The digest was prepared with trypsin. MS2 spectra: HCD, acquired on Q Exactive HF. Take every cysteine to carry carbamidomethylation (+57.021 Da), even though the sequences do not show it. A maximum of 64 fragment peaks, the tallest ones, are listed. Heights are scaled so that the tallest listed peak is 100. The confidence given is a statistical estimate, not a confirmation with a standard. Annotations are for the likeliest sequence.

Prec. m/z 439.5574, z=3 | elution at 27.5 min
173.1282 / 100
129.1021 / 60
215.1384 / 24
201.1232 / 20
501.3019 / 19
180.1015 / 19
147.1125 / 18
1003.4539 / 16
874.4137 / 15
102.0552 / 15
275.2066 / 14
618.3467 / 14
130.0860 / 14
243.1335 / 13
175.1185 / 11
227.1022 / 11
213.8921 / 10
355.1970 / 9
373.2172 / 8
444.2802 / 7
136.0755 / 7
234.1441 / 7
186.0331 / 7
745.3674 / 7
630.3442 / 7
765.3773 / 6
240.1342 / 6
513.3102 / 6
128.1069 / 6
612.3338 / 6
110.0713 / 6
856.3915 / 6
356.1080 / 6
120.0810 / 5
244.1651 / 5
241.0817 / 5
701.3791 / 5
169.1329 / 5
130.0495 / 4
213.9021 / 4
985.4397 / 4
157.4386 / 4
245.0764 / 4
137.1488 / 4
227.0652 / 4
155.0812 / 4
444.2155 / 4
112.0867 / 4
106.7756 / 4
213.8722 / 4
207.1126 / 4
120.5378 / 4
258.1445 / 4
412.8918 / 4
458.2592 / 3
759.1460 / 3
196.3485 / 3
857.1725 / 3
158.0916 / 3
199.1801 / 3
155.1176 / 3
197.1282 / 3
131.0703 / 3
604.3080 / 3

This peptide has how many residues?
11 amino acid residues.

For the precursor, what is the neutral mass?
1315.650 Da. Working: subtract the proton mass 1.00728 from the m/z, then multiply by 3.

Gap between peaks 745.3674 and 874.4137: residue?
Delta = 129.0463; match: glutamate (E) (residue mass 129.0426).

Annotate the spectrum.
102.0552 imm(E), 129.1021 y1-18, 130.0860 y1-17, 147.1125 y1, 173.1282 a2, 201.1232 b2, 275.2066 y2, 355.1970 int. PEK, 501.3019 y4, 612.3338 y5-18, 630.3442 y5, 745.3674 y6, 874.4137 y7, 985.4397 y8-18, 1003.4539 y8

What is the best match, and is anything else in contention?
SLIEEDEPEKK (firm, 99%)

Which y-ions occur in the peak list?
y1, y2, y4, y5, y6, y7 and y8.

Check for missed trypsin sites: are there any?
The peptide has 1, after K10.

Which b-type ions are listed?
b2.